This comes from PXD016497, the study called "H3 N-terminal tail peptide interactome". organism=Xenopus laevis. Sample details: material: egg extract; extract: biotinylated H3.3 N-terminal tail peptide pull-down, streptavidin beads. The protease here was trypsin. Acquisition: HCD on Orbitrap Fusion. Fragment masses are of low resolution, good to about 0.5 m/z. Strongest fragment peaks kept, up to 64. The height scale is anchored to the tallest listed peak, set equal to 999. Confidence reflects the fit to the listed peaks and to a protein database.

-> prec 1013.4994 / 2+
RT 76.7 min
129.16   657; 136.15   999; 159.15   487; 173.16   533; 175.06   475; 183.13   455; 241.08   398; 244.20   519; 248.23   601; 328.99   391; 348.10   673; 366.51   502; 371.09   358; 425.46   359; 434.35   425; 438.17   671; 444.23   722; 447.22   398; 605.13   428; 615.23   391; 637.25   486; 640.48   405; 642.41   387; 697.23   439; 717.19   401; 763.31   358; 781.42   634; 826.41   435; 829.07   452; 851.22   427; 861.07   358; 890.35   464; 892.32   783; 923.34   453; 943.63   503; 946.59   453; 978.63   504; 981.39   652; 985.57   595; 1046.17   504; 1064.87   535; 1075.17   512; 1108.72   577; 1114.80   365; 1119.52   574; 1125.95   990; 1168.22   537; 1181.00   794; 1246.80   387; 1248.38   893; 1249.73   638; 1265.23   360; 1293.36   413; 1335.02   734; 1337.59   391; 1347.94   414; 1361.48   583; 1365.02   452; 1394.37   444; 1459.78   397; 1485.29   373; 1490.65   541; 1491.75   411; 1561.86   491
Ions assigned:
imm Y 136.15
y2 248.23
b3-H2O 348.10
y4 434.35
b4-H2O 447.22
y7 763.31
y14++ 781.42
y8 892.32
y10 1119.52
y11 1248.38
y12 1361.48
y13 1490.65
y13 13C 1491.75
y14 1561.86
Hits:
- TYTVAELENLEEEASVTK (99%)
Modified residues: none; Elemental formula: C87H140N20O35; Calculated mass: 2024.9790 Da; Bonds covered: 9 of 17; Residues whose order the peaks leave open: T1-V4, N9-L10, E12-A14, S15-V16, T17-K18